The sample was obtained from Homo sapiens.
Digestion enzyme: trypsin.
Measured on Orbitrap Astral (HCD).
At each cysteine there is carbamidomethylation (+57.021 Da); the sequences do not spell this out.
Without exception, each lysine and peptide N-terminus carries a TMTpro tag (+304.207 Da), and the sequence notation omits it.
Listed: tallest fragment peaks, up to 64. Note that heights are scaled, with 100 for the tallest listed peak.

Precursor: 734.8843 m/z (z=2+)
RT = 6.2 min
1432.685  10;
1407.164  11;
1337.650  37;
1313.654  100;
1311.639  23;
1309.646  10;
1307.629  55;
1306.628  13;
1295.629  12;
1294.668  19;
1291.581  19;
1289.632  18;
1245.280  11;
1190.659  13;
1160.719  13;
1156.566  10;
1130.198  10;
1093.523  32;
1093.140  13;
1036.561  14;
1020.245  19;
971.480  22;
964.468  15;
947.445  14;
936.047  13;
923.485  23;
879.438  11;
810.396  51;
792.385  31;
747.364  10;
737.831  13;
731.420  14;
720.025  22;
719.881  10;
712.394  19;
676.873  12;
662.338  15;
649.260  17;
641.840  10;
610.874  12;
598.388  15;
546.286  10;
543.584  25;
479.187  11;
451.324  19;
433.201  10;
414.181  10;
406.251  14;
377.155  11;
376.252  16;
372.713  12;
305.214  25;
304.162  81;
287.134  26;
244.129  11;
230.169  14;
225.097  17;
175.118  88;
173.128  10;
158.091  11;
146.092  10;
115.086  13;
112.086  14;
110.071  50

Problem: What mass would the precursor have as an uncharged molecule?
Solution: Mass (neutral) 1467.754 Da, computed as (m/z − 1.00728) × 2.

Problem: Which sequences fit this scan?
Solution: AEMSSILEER (firm, 99%)

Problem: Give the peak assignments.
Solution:
  175.118 y1
  304.162 y2
  810.396 b5
  1093.523 y9
  792.385 b5-H2O
  287.134 y2-NH3
  305.214 whole tag
  923.485 b6
  1294.668 b9
  376.252 b1
  964.468 y8
  947.445 y8-NH3
  112.086 imm R-NH3
  1036.561 b7
  158.091 y1-NH3
  546.286 y4
  433.201 y3

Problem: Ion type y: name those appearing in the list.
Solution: y1, y2, y3, y4, y8 and y9.

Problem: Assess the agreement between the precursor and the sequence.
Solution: Referenced to the computed m/z of 734.8855, the error is -1.6 ppm.